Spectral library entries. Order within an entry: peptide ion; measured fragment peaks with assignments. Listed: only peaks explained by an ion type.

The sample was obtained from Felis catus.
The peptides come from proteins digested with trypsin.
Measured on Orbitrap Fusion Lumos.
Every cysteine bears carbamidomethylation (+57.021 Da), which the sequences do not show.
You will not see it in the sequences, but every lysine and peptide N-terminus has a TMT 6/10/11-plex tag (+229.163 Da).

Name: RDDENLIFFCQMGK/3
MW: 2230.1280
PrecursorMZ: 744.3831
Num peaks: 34
101.071 7 immonium Q
120.080 40 immonium F
133.042 12 immonium C(cam)
230.169 52 cleaved tag
289.095 12 int. CQ
308.666 20 b3^2+
376.275 47 y1
418.206 6 y5-NH3^2+
430.208 65 b5^2+
433.297 81 y2
486.750 100 b6^2+
543.292 72 b7^2+
564.336 70 y3
616.324 15 b3
616.826 33 b8^2+
675.370 24 y4-NH3
690.362 12 b9^2+
692.395 40 y4
770.375 7 b10^2+
834.407 9 b11^2+
835.395 11 y5-NH3
842.383 9 b5-NH3
852.425 43 y5
859.408 28 b5
944.498 31 a6
955.465 8 b6-NH3
972.494 39 b6
999.492 31 y6
1057.580 24 a7
1068.553 9 b7-NH3
1085.575 25 b7
1146.563 29 y7
1204.647 18 a8
1232.645 15 b8
Probability correct: 99%